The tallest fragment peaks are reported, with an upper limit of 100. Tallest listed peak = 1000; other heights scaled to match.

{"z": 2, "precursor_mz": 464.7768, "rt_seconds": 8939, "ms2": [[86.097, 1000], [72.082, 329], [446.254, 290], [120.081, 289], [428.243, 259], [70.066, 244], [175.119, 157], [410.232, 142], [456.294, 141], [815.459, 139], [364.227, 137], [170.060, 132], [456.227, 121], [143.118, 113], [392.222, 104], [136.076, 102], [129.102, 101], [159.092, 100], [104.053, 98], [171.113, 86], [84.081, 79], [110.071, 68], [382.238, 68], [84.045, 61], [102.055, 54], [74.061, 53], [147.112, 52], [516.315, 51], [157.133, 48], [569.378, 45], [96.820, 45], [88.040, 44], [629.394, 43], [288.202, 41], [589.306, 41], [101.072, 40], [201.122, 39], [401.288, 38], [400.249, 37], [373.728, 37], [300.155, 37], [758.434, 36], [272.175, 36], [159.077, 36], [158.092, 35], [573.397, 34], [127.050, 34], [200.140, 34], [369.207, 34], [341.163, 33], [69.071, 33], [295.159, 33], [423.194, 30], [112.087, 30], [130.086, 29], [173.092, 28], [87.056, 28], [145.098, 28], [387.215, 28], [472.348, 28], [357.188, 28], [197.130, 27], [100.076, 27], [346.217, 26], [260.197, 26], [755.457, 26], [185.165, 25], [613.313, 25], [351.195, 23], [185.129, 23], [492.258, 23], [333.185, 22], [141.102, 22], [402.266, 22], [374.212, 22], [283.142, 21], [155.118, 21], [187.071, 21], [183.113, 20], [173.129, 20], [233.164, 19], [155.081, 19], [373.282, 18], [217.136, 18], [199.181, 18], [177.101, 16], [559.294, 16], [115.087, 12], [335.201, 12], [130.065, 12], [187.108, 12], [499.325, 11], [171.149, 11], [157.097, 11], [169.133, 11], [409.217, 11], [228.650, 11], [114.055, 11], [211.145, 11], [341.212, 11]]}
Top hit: IGELDLLR (0.95)
Modified residues: none; Elemental formula: C41H73N11O13; Calculated monoisotopic mass: 927.5389 Da; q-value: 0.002; Observed mass: 927.539 Da; Specificity: one end was not made by the enzyme; Order not shown by the fragments: none
Fragment annotation: y(1) at 175.119 | y(2) at 288.202 | y(3) at 401.288 | y(4) at 516.315 | y(5) at 629.394 | y(6) at 758.434 | y(7) at 815.459 | b(2) at 171.113 | b(3) at 300.155 | y(1)-NH3 at 158.092 | a(2) at 143.118 | E-H2O immonium at 84.045 | L/I immonium at 86.097 | D immonium at 88.040 | E immonium at 102.055 | R-NH3 immonium at 112.087

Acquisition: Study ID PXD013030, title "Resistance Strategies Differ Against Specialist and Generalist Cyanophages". Sample details: organism: Synechococcus; treatment: uninfected. Proteolysis: trypsin. Instrument: Q Exactive (fragmentation by HCD).